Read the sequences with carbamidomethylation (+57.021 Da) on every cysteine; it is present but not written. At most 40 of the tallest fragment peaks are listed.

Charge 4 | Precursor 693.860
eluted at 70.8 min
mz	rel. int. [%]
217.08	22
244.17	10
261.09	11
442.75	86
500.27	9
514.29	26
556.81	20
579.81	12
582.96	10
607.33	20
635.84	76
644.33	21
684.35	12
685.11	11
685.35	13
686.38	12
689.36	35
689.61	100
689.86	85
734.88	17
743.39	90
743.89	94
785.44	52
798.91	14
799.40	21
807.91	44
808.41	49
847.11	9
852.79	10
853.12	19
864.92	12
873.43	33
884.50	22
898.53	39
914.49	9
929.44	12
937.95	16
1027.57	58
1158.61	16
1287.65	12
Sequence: TDLDKLVIEMETNGTIDPE[Methyl]EAIRR 0.35; TDLDKLVIEMETNGTIDPEE[Methyl]AIRR 0.35; TDLDKLVIEMETNGTIDPEEAIR[Methyl]R 0.20; another sequence or form 0.10
Localization is not certain.
Source protein: DNA-directed RNA polymerase subunit alpha (rpoA, P0A7Z6) | Residues: 196-219 | Taxon: Escherichia coli | Precursor neutral mass: 2771.411 Da
Peak labels (best match): b(2)+ (217.08), int. EM (261.09), y(7)++ (442.75), y(8)++ (500.27), b(9)++ (514.29), y(9)++ (556.81), b(10)++ (579.81), y(10)++ (607.33), y(11)++ (635.84), b(11)++ (644.33), y(12)-NH3++ (684.35), b(6)+ (686.38), parent-H2O++++ (689.36), parent-NH3++++ (689.61), parent-NH3++++ M+1 (689.86), y(13)-NH3++ (734.88), y(13)++ (743.39), y(13)++ M+1 (743.89), b(7)+ (785.44), y(14)-H2O++ (798.91), y(14)-NH3++ (799.40), y(14)++ (807.91), y(14)++ M+1 (808.41), y(22)+++ (852.79), y(22)+++ M+1 (853.12), y(15)-NH3++ (864.92), y(15)++ (873.43), y(7)+ (884.50), b(8)+ (898.53), y(16)-NH3++ (929.44), y(16)++ (937.95), b(9)+ (1027.57), b(10)+ (1158.61), b(11)+ (1287.65)

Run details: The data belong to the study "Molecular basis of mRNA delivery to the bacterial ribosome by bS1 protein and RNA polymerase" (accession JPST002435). The sample analysed here came from Escherichia coli. Digested with trypsin. Data were collected with HCD fragmentation on Orbitrap Fusion Lumos.